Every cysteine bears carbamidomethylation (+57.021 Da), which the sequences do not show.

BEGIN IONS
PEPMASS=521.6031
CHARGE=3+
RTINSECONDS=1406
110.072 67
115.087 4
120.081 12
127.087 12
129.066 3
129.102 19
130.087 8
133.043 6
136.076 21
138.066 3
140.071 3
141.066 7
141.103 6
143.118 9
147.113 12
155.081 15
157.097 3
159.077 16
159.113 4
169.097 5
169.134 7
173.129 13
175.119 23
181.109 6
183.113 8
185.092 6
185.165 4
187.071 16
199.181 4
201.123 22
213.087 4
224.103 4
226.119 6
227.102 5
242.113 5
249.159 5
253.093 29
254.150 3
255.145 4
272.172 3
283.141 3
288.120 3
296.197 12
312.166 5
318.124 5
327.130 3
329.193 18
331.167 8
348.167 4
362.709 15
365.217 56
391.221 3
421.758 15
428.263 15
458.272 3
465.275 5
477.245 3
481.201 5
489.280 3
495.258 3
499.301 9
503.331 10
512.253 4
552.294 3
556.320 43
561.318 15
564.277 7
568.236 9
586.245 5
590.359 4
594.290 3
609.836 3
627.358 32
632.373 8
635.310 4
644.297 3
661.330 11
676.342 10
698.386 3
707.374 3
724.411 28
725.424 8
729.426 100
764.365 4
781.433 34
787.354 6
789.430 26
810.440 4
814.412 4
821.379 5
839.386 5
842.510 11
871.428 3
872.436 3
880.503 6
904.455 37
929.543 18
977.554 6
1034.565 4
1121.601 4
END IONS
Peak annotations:
  159.077 a_2
  175.119 y_1
  187.071 b_2
  224.103 internal GPS-H2O
  226.119 internal GPA
  242.113 internal GPS
  254.150 internal GPV
  255.145 y_2-NH3
  272.172 y_2
  283.141 internal GPAG
  288.120 b_3
  312.166 y_3-NH3
  327.130 b_4-H2O
  329.193 y_3
  362.709 y_8++
  391.221 y_9++
  428.263 y_4
  489.280 y_11++
  495.258 internal PSGPVG
  499.301 y_5
  556.320 y_6
  568.236 b_7-H2O
  586.245 b_7
  609.836 y_14++
  627.358 y_7
  724.411 y_8
  764.365 b_9-H2O
  781.433 y_9
  821.379 b_10-H2O
  839.386 b_10
  880.503 y_10
  977.554 y_11
  1034.565 y_12
  1121.601 y_13
Suggested sequence: GETGPSGPVGPAGAVGPR (firm)
Formula: C66H107N21O23 | Monoisotopic mass: 1561.7849 Da | Mass error: +1.7 ppm | Bonds covered: 16 of 17 | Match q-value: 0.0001 | Protein match: Collagen alpha-2(I) chain (COL1A2, P08123) | Location: 979-996 | Order taken from the database: G1-E2
Likely also present: HDLDLICR (2+), giving b_2 253.093, b_4 481.201, y_4 561.318, b_5 594.290, y_5 676.342, b_6 707.374, y_6 789.430, y_7 904.455

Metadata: The sample was sourced from Homo sapiens. Recorded for this sample: material: dermis (de-epithelialized skin); extract: 0.5 M sodium chloride (loosely bound ECM fraction). Proteolytic enzyme: trypsin. Data acquired on Q Exactive.